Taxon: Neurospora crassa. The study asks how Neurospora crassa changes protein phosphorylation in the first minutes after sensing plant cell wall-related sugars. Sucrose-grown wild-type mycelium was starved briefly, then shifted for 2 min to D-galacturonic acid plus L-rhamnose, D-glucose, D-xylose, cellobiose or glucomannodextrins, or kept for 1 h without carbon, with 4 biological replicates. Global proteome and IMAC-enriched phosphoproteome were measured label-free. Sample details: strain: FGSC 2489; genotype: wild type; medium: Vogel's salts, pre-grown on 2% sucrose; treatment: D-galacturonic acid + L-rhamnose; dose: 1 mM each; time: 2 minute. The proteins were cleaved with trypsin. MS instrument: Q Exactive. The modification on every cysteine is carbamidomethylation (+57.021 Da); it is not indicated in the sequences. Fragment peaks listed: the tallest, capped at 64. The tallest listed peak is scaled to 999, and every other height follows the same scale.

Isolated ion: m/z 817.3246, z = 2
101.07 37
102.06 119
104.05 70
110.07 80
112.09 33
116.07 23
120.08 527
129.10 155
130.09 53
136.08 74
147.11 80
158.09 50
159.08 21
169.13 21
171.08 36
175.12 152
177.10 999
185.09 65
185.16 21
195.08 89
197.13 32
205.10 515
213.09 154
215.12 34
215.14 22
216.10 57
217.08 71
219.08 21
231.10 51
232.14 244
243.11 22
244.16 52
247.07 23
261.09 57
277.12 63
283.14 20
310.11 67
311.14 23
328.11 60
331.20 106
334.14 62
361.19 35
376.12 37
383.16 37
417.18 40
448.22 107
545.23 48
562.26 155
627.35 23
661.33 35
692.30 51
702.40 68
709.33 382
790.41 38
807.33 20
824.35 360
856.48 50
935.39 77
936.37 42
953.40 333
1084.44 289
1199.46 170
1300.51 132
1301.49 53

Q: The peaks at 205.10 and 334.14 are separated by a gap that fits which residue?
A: The difference is 129.04, which corresponds to glutamate (E), residue mass 129.04.

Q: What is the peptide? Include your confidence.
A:
#1 GFETDMEDFNSEGR - 0.99

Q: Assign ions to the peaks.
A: [(175.12, "y1 +R"), (232.14, "y2 +G"), (361.19, "y3 +E"), (448.22, "y4 +S"), (562.26, "y5 +N"), (709.33, "y6 +F"), (824.35, "y7 +D"), (953.40, "y8 +E"), (1084.44, "y9 +M"), (1199.46, "y10 +D"), (1300.51, "y11 +T"), (205.10, "b2 +GF"), (334.14, "b3 +E"), (158.09, "y1-NH3"), (215.12, "y2-NH3"), (545.23, "y5-NH3"), (692.30, "y6-NH3"), (807.33, "y7-NH3"), (935.39, "y8-H2O"), (936.37, "y8-NH3"), (417.18, "b4-H2O"), (177.10, "a2"), (213.09, "ET-H2O internal"), (217.08, "TD internal"), (219.08, "DM-CO internal"), (231.10, "ET internal"), (247.07, "DM internal"), (261.09, "ME internal"), (277.12, "FE internal"), (376.12, "DME internal"), (102.06, "Imm-E"), (104.05, "Imm-M"), (112.09, "Imm-R-NH3"), (120.08, "Imm-F")]